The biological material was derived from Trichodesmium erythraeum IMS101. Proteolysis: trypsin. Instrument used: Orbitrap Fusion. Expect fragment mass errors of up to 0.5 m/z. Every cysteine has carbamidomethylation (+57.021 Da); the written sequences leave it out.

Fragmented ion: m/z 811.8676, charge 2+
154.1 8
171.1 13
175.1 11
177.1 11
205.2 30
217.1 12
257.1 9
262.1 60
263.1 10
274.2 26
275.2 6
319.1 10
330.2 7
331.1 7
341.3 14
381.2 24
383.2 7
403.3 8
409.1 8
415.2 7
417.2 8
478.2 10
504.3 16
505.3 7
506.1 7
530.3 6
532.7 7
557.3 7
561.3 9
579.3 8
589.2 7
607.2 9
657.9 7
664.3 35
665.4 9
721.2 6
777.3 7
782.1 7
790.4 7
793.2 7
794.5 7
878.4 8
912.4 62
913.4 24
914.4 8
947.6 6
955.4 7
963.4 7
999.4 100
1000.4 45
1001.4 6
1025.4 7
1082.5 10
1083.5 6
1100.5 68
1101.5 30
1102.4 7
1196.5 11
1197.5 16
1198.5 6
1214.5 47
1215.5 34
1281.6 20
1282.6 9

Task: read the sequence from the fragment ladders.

A neutral mass of 1621.721 Da follows from the precursor at m/z 811.8676 with charge 2+.

y series (read from the C-terminus; start 19.018, water plus a proton):
y1 175.1: +156.1 = R
y2 274.2: +99.1 = V
y3 403.3: +129.1 = E
y4 504.3: +101.0 = T
y5 664.3: +160.0 = C(+57.02)
y7 912.4: +248.1 = a gap that fits F + T, or M(+15.99) + T (order open)
y8 999.4: +87.0 = S
y9 1100.5: +101.1 = T
y10 1214.5: +114.0 = N
What remains between the final y ion and the whole peptide (MH+)? 408.2 = a gap (residues unknown)

b ladder (N-terminus first), start = proton (1.007):
b2 205.2: +204.2 = a gap that fits F + G, or G + M(+15.99) (order open)
b3 262.1: +56.9 = G
b4 409.1: +147.0 = F

Reading, N- to C-terminus: [204.2 Da]GFNTS[248.1 Da]CTEVR (unresolved stretches are given as masses).

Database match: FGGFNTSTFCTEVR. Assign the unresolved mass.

Gap 204.2 -> FG (204.090)
Gap 248.1 -> TF (248.116)
Calculated mass 1621.719 Da; observed 1621.721 Da.

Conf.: secure
Peaks accounted for: 175.1 y1 | 177.1 a2 | 205.2 b2 | 257.1 y2-NH3 | 262.1 b3 | 274.2 y2 | 381.2 a4 | 403.3 y3 | 409.1 b4 | 504.3 y4 | 506.1 b5-NH3 | 607.2 b6-NH3 | 664.3 y5 | 665.4 y5 M+1 | 912.4 y7 | 913.4 y7 M+1 | 999.4 y8 | 1000.4 y8 M+1 | 1082.5 y9-H2O | 1100.5 y9 | 1101.5 y9 M+1 | 1196.5 y10-H2O | 1197.5 y10-NH3 | 1198.5 y10-NH3 M+1 | 1214.5 y10 | 1215.5 y10 M+1